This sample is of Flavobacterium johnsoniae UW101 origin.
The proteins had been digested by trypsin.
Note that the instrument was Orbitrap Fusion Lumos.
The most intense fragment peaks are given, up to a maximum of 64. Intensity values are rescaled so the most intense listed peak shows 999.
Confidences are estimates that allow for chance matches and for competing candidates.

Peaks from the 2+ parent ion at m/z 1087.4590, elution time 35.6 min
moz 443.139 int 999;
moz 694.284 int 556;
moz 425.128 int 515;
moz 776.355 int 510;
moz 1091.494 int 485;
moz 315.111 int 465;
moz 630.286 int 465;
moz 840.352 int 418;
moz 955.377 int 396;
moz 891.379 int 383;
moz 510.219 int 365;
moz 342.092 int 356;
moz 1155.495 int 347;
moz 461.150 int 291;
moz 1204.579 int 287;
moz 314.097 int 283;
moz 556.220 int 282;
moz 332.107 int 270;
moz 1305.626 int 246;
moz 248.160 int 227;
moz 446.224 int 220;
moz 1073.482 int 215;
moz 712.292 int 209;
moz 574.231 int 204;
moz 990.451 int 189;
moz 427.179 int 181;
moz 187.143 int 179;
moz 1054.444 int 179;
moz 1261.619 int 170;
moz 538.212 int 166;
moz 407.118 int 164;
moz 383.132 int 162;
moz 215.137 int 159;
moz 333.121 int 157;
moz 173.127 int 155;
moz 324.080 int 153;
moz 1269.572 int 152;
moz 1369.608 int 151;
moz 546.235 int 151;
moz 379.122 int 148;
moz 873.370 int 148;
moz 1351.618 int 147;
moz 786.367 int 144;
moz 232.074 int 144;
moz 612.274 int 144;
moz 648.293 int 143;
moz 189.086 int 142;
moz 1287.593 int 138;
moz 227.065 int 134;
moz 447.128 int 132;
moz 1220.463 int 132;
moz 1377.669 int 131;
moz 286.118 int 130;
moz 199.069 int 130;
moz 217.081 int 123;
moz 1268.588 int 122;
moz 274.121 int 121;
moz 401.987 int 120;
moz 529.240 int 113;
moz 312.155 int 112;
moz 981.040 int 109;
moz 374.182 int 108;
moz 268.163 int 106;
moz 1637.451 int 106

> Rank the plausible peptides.
EDDTLC[+57.0215]ATITVDGAW[+15.9949]M[+15.9949]DTK
Confidence: strong, 90%

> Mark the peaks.
248.16: y2
510.22: y4
712.29: y5
840.35: y7
955.38: y8
1054.44: y9
1155.50: y10
1268.59: y11
1369.61: y12
461.15: b4
574.23: b5
446.22: y4-CH4SO
648.29: y5-CH4SO
694.28: y5-H2O
776.36: y7-CH4SO
891.38: y8-CH4SO
990.45: y9-CH4SO
1091.49: y10-CH4SO
1204.58: y11-CH4SO
1305.63: y12-CH4SO
1351.62: y12-H2O
227.07: b2-H2O
342.09: b3-H2O
443.14: b4-H2O
556.22: b5-H2O
217.08: a2
332.11: a3
546.24: a5
315.11: C[+57.0215]AT-H2O internal
333.12: C[+57.0215]AT internal